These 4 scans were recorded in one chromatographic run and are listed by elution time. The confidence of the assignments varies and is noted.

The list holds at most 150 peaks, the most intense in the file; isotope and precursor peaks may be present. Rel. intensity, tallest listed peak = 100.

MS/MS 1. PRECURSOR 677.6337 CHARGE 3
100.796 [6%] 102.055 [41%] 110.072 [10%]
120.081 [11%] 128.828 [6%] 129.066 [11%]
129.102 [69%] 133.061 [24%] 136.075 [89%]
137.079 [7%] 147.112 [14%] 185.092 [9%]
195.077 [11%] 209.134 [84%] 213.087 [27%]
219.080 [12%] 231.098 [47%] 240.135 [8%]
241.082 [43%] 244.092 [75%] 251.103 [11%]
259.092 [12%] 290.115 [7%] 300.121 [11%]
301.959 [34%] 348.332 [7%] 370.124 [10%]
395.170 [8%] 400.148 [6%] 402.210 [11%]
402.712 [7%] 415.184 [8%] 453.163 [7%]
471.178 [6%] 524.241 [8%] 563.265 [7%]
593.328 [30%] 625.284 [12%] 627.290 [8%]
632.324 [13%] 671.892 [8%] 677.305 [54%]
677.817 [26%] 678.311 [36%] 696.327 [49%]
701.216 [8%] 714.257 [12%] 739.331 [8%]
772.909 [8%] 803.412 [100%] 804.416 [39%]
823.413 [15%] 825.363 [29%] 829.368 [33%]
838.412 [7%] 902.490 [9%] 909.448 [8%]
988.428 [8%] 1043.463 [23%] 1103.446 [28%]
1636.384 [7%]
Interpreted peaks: immonium Y (136.075) | b2 (244.092) | y1-H2O (129.102) | y6 (696.327) | immonium E (102.055) | b7 (829.368) | y7 (825.363) | y9 (1103.446) | b9 (1043.463) | y1 (147.112) | y6-CH4SO (632.324) | y5 (625.284) | b7^2 (415.184) | y8 (988.428) | y4 (524.241) | immonium Y 13C (137.079)
Ranking:
1) N(deam)QLDKNDVDYEATM(ox)ETK (confidence 0.70)
2) NQ(deam)LDKNDVDYEATM(ox)ETK (confidence 0.30)
Same sequence; the site is what is uncertain.

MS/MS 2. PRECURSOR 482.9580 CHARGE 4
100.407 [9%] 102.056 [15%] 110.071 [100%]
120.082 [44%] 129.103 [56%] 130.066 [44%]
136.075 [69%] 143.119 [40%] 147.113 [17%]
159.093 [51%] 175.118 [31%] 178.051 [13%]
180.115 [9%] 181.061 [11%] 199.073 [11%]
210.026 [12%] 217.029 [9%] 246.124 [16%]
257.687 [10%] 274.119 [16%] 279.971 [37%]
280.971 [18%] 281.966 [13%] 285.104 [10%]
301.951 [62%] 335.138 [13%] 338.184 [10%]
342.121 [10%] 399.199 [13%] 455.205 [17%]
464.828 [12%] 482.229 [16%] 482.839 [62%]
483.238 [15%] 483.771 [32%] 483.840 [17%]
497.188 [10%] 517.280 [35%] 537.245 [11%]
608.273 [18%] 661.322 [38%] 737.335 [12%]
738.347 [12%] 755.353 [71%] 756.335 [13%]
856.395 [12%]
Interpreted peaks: immonium H (110.071) | y6 (755.353) | y1-H2O (129.103) | immonium W (159.093) | b4 (455.205) | y1 (147.113) | y3 (399.199) | y6-H2O (737.335) | y7 (856.395) | b3 (342.121) | b2 (285.104)
Ranking:
1) HM(ox)GLGGDDSWTPC(cam)VHDK selected as M+1 (confidence 0.90)
Elemental formula: C80H118N24O28S2 | Intensity explained: 32% | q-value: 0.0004

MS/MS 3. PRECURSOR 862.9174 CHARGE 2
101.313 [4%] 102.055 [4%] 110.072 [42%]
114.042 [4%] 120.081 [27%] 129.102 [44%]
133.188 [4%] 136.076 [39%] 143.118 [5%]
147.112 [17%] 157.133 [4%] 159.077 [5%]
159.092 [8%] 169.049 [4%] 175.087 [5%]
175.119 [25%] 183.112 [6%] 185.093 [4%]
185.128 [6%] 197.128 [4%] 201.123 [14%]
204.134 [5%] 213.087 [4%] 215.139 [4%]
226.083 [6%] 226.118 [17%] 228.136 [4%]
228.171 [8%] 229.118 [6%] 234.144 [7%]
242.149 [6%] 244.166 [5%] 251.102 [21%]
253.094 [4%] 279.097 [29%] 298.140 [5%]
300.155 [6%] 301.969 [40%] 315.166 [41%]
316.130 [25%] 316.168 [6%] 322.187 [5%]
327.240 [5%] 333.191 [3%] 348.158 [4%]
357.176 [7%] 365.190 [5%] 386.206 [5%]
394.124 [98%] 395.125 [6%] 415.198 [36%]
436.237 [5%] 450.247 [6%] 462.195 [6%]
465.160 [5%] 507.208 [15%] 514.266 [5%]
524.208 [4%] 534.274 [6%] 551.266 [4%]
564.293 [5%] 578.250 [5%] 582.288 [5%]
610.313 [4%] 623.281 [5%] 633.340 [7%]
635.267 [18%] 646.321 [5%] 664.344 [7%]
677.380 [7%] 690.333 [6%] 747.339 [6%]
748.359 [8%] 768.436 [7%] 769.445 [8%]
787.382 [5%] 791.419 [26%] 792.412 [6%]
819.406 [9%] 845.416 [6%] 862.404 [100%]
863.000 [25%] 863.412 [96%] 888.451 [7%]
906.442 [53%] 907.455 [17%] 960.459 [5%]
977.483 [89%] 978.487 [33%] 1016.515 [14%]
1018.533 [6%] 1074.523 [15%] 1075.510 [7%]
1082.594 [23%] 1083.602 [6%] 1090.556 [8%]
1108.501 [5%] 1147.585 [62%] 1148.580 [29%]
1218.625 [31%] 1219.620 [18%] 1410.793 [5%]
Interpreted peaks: b3 (394.124) | y8 (977.483) | y10 (1147.585) | y7 (906.442) | immonium Y (136.076) | y8 13C (978.487) | y11 (1218.625) | b2 (279.097) | y10 13C (1148.580) | immonium F (120.081) | y6 (791.419) | y1 (175.119) | a2 (251.102) | y11 13C (1219.620) | b6 (635.267) | b4 (507.208) | internal DL-CO (201.123) | y9 (1090.556) | b7 (748.359) | internal DLAG (357.176) | y5 (677.380) | internal LAG (242.149) | internal DL (229.118) | internal DLA (300.155) | y3 (450.247) | b3 13C (395.125) | internal LA (185.128) | y8-NH3 (960.459) | y2 (322.187) | y4 (564.293) | b5 (578.250) | internal NL (228.136) | internal LA-CO (157.133)
Ranking:
1) DYDLAGLAN(deam)NLNQFR (confidence 0.85)
2) DYDLAGLANN(deam)LNQFR (confidence 0.10)
Same sequence; the site is what is uncertain.
Elemental formula: C75H113N21O26 | Intensity explained: 46% | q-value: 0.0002

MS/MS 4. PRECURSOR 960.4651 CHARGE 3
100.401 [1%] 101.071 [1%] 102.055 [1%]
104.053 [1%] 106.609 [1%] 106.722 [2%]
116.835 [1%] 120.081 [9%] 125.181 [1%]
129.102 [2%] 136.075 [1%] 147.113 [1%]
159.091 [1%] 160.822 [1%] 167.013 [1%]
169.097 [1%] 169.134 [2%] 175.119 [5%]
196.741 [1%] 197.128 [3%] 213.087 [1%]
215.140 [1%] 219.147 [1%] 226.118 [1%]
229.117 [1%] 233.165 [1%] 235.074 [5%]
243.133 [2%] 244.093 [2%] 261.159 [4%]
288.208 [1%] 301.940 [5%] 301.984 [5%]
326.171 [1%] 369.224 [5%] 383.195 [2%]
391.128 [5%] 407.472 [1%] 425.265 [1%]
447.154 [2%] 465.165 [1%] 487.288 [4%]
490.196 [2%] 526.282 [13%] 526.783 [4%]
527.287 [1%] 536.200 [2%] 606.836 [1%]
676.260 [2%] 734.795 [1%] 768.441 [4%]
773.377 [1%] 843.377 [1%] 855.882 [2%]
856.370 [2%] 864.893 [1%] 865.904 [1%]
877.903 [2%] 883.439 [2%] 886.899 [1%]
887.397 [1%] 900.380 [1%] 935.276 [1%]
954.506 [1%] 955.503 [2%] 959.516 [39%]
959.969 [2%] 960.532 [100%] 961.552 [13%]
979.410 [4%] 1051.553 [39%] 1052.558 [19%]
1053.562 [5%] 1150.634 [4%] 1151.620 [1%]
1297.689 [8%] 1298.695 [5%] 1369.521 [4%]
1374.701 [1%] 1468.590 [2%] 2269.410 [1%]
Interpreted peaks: y9 (1051.553) | y9 13C (1052.558) | y9^2 (526.282) | immonium F (120.081) | y11 (1297.689) | internal SMGD (391.128) | y1 (175.119) | y9 13C2 (1053.562) | b2 (235.074) | y11 13C (1298.695) | y10 (1150.634) | b10 (979.410) | y9^2 13C (526.783) | y6 (768.441) | b14 (1369.521) | y4-NH3^2 (261.159) | internal VP (197.128) | internal EI (243.133) | internal ADG (244.093) | b5 (536.200) | b7-H2O (676.260) | y8 13C (955.503) | internal VP-CO (169.134) | internal VPAD (383.195) | b15 (1468.590) | b4-H2O (447.154) | b4 (465.165) | immonium M (104.053) | internal EI-CO (215.140) | y8 (954.506) | y9^2 13C2 (527.287) | y3 (425.265) | internal PA (169.097) | y2 (288.208) | immonium E (102.055)
Ranking:
1) M(ox)STEASADGISMGDVLFVPADTEIHLR selected as M+1 (confidence 0.99)
Elemental formula: C122H196N32O44S2 | Intensity explained: 43% | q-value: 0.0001

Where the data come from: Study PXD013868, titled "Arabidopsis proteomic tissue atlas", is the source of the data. Organism(s): Arabidopsis thaliana. Sample conditions: strain: Columbia-0; genotype: wild type. Enzymatic digestion was performed using trypsin. How were the spectra acquired? On Q Exactive HF, using HCD.